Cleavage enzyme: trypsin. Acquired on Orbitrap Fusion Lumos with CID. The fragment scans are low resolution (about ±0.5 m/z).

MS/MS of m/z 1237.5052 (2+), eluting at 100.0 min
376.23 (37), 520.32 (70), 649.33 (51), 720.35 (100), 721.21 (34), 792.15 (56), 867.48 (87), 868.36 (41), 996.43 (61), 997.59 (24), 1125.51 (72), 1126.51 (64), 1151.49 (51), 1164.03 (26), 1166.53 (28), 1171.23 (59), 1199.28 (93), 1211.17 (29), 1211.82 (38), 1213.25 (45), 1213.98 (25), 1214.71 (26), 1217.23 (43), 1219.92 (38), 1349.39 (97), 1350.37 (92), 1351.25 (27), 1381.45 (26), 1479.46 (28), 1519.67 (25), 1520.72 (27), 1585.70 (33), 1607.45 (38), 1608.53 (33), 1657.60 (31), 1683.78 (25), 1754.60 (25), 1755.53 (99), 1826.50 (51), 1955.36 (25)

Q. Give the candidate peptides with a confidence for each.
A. [+42.0106]-MEDMNEYS[+79.9663]NIEEFAEGSK[+229.1629]
Assignment confidence: highly likely
Lower-ranked matches: none close

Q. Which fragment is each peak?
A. 376.23 = y1, 520.32 = y3, 649.33 = y4, 720.35 = y5, 721.21 = y5 M+1, 792.15 = b6, 867.48 = y6, 868.36 = y6 M+1, 996.43 = y7, 997.59 = y7 M+1, 1125.51 = y8, 1126.51 = y8 M+1, 1349.39 = b10, 1350.37 = b10 M+1, 1519.67 = y11, 1520.72 = y11 M+1, 1607.45 = b12, 1608.53 = b12 M+1, 1754.60 = b13

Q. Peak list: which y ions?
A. y1, y3, y4, y5, y6, y7, y8 and y11.

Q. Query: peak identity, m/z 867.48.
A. What appears at m/z 867.48 is y6, namely the last 6 residues (FAEGSK), charge 1+.

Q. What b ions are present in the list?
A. b6, b10, b12 and b13.

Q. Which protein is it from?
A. Heterogeneous nuclear ribonucleoprotein D-like (HNRNPDL, O14979), residues 120 to 137.